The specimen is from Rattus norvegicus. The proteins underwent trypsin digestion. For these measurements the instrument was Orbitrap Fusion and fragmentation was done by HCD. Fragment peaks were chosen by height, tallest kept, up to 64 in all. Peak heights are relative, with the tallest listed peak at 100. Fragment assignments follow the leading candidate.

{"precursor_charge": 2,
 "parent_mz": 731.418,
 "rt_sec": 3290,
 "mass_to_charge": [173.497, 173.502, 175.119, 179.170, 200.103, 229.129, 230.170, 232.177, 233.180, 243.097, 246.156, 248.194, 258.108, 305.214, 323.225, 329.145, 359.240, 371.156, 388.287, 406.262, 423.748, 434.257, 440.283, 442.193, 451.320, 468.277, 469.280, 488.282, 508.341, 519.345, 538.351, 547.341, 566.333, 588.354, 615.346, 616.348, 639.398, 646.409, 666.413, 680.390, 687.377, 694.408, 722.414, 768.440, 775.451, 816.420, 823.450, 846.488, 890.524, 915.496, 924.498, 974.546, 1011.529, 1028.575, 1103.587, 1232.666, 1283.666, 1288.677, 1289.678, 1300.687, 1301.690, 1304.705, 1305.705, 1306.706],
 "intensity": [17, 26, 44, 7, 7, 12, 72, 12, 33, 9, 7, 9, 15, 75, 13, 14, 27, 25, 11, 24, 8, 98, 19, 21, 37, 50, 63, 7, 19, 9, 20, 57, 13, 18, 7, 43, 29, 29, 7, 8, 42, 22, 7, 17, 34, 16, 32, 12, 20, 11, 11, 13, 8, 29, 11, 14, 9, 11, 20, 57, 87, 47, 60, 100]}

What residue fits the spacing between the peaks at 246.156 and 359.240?
Between the peaks lies a gap of 113.084, matching leucine or isoleucine (L/I), for which the residue mass is 113.084.

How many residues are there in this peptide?
The peptide is 10 residues long.

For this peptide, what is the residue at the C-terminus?
That is arginine (R).

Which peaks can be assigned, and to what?
175.119 (y1) | 246.156 (y2) | 359.240 (y3) | 488.282 (y4) | 687.377 (y6) | 816.420 (y7) | 915.496 (y8) | 1028.575 (y9) | 434.257 (b1) | 547.341 (b2) | 646.409 (b3) | 775.451 (b4) | 846.488 (b5) | 974.546 (b6) | 1103.587 (b7) | 229.129 (y2-NH3) | 406.262 (a1) | 519.345 (a2) | 722.414 (precursor-H2O^2) | 329.145 (internal-EAQ) | 305.214 (cleaved tag)

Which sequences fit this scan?
[TMTpro]-ELVEAQELAR - 0.99